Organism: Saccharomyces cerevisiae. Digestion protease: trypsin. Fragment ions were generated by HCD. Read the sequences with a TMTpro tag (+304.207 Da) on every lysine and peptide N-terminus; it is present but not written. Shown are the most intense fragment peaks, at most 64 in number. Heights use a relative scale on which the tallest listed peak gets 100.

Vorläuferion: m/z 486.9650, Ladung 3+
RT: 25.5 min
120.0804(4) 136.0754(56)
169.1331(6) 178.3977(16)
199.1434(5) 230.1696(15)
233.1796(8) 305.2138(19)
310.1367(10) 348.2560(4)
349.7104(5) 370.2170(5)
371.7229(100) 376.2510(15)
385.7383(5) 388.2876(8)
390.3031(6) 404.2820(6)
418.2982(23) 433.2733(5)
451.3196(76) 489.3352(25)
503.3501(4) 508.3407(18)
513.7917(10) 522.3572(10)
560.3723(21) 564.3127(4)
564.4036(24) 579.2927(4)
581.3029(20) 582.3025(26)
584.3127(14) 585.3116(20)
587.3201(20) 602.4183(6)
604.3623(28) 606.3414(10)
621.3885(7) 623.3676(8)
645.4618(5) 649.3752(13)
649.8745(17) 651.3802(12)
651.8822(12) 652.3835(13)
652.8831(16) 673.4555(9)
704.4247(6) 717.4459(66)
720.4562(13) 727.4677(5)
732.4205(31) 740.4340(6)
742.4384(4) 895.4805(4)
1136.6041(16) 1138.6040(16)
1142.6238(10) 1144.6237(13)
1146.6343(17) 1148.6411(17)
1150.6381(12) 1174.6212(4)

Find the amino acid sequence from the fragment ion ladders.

For the precursor at m/z 486.9650 in charge state 3+, the neutral mass is 1457.873 Da.

y series, reading in from the C-terminus, initial value water plus a proton (19.018):
y1 451.3196: +432.3018 = K(+304.21)
y2 564.4036: +113.0840 = L/I
y3 727.4677: +163.0641 = Y
From the final y ion to the whole peptide (MH+): 731.41 = a stretch that the mass alone does not identify

b ladder, starting at 1.007 for a proton, read from the N-terminus:
b1 418.2982: +417.2909 = L/I with the terminal +304.21
b2 489.3352: +71.0370 = A
b3 604.3623: +115.0271 = D
b4 732.4205: +128.0582 = Q
b5 895.4805: +163.0600 = Y
Taking water and the last b ion from MH+ leaves 545.39 = a gap consistent with K(+304.21) + L/I

Peptide match IADQYLK; calc. mass 1457.874 Da. Caveat: nothing in these steps tells L from I.

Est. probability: 98%
Explained peaks: 136.0754 is imm. Y, 305.2138 is cleaved tag, 390.3031 is a1, 418.2982 is b1, 451.3196 is y1, 489.3352 is b2, 564.4036 is y2, 604.3623 is b3, 704.4247 is a4, 727.4677 is y3, 732.4205 is b4, 895.4805 is b5